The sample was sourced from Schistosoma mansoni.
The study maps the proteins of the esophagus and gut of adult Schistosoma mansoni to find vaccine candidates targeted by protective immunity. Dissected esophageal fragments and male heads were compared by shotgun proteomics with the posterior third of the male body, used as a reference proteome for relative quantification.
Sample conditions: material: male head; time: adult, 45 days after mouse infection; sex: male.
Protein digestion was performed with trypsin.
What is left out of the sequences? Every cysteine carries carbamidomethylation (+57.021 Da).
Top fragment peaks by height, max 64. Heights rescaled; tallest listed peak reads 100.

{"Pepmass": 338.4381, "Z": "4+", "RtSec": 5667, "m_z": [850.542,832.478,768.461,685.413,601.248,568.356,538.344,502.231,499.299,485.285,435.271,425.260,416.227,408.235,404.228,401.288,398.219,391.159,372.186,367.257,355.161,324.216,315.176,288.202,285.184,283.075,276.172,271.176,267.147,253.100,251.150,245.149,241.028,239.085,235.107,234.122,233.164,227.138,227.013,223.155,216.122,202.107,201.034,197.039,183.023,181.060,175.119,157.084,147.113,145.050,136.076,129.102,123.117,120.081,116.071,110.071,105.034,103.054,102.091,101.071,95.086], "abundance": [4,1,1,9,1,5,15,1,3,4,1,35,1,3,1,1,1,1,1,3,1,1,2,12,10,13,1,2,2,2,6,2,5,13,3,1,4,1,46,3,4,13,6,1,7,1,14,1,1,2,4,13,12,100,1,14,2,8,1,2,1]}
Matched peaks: y1 +R at 175.12; y2 +L at 288.20; y3 +H at 425.26; y4 +L at 538.34; y5 +F at 685.41; y6 +F at 832.48; b2 +FK at 276.17; b3 +Q at 404.23; y2-NH3 at 271.18; y3-NH3 at 408.24; b4-NH3 at 502.23; internal-LH-CO at 223.16; internal-LH at 251.15; internal-KQD at 372.19; internal-QDF at 391.16; internal-FLH at 398.22; Imm-Q at 101.07; Imm-H at 110.07; Imm-F at 120.08
Top hit: FKQDFFLHLR
Match confidence: very strong, 99%
Could also be: none in contention
Monoisotopic mass: 1349.7244 Da | Error: -0.8 ppm | Share of listed intensity explained: 51% | Backbone bonds with an ion: 8 of 9 | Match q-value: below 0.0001 | Taxon: Schistosoma mansoni